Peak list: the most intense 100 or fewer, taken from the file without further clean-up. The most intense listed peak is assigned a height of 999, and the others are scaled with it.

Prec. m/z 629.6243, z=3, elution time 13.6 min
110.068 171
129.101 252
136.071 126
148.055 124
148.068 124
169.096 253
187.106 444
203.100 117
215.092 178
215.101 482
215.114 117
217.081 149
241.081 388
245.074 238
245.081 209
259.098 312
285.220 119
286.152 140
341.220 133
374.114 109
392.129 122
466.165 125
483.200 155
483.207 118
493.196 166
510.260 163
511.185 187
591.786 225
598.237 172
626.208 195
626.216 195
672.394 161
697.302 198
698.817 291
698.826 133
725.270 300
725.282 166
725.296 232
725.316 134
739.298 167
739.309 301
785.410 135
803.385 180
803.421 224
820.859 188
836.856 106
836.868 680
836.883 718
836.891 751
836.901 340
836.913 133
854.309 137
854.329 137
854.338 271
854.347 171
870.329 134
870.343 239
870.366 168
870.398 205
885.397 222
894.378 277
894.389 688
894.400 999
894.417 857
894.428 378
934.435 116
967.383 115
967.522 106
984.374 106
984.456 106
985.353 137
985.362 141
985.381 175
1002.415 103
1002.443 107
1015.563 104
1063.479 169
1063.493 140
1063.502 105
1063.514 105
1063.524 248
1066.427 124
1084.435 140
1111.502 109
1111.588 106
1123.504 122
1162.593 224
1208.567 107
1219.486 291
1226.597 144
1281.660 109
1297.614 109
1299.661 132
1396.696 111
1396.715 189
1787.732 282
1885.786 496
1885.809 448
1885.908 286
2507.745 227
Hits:
1. VDGDNSHVEMKLAVDEE [very strong, 99%]
Modified residues: none; Calculated mass: 1885.8364 Da; Mass error: +7.8 ppm; Share of listed intensity explained: 26%; Cleavages seen: 10 of 16; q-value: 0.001; From protein: Transferrin receptor protein 1 (TFRC, P02786); Residues: 29-45
Annotated peaks: 836.883 [y15++]; 894.389 [y16++]; 215.101 [b2]; 187.106 [a2]; 259.098 [y2-H2O]; 1787.732 [y16]; 803.421 [y7]; 1162.593 [y10]; 885.397 [y16-H2O++]; 870.398 [b16++]; 598.237 [b11-NH3++]; 725.282 [b7]; 483.200 [b5-H2O]; 1084.435 [b10]; 785.410 [y7-H2O]; 698.826 [b13++]; 1299.661 [y11]; 148.055 [y1]; 1066.427 [b10-H2O]; 392.129 [y3]; 934.435 [y8]; 1396.696 [b13]; 374.114 [y3-H2O]; 1281.660 [y11-H2O]; 1063.502 [y9]

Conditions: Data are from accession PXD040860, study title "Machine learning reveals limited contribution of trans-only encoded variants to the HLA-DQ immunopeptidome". Material from Homo sapiens was analysed. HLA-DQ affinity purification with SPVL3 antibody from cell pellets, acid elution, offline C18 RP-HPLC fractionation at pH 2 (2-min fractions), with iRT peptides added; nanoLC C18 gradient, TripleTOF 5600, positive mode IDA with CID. Sample details: run type: fraction series; strain: IHW09013; material: HLA-homozygous B lymphoblastoid cells; medium: RPMI with 15% fetal bovine serum and sodium pyruvate; extract: HLA-DQ-bound peptides (SPVL3 antibody affinity eluate); fraction: RP-HPLC fraction 19. No protease was added before measurement. The instrument was TripleTOF 5600.